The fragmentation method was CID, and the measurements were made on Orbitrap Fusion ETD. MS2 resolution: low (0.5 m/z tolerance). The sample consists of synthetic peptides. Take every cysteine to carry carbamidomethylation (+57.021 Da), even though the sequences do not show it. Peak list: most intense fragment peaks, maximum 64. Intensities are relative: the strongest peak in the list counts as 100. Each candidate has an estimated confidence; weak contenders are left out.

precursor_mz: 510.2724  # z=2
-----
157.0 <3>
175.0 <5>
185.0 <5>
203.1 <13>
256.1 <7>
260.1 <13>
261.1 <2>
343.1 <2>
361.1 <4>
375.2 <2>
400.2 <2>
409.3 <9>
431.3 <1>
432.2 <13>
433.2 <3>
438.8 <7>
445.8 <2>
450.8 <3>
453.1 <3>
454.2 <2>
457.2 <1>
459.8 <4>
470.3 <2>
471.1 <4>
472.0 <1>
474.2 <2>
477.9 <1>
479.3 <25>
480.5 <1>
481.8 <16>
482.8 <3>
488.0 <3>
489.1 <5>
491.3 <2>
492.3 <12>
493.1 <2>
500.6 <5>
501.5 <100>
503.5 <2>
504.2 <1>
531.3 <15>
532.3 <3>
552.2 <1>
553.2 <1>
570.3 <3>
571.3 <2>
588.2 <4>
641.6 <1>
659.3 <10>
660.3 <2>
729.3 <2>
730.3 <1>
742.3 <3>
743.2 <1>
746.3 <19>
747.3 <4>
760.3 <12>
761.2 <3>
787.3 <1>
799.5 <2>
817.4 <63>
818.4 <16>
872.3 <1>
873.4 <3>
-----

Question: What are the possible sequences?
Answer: TTASQVGDLK
Assignment confidence: 99%

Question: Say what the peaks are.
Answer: a_2+ = 175.0; b_2-H2O+ = 185.0; b_2+ = 203.1; b_3-H2O+ = 256.1; y_2+ = 260.1; b_4-H2O+ = 343.1; b_4+ = 361.1; y_3+ = 375.2; y_8++ = 409.3; y_4+ = 432.2; y_4+ isotope = 433.2; y_9++ = 459.8; b_5-H2O+ = 471.1; b_5+ = 489.1; precursor-H2O++ = 501.5; y_5+ = 531.3; y_5+ isotope = 532.3; b_6-H2O+ = 570.3; b_6+ = 588.2; y_6+ = 659.3; y_6+ isotope = 660.3; b_8-H2O+ = 742.3; y_7+ = 746.3; y_7+ isotope = 747.3; b_8+ = 760.3; b_8+ isotope = 761.2; y_8+ = 817.4; y_8+ isotope = 818.4; b_9+ = 873.4

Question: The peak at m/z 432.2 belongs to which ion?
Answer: Ion y_4+ is the peak at m/z 432.2: the last 4 residues (GDLK), charge 1+.

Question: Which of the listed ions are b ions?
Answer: b2, b4, b5, b6, b8 and b9.

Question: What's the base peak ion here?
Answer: The annotation at m/z 501.5 is precursor-H2O++, which stands for the whole peptide after loss of water.

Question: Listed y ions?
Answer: y2, y3, y4, y5, y6, y7, y8 and y9.